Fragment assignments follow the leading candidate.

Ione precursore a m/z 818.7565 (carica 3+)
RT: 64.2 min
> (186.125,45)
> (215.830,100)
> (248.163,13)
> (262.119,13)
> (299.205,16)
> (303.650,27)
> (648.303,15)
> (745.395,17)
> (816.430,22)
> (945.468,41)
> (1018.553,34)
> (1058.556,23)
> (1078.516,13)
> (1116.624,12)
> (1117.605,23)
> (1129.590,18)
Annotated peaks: {"b2": 186.13, "b3": 299.21, "y19++": 1078.52, "y2": 248.16}
Putative peptide: GKITVEDTFQAKDQDFQAALTK, weak
Observed mass: 2453.248 Da

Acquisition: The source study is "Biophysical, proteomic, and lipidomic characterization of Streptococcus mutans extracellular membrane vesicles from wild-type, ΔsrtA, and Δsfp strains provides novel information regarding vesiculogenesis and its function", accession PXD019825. The sample under study is from Streptococcus mutans serotype C. Digest: trypsin. For these measurements the instrument was Q Exactive HF.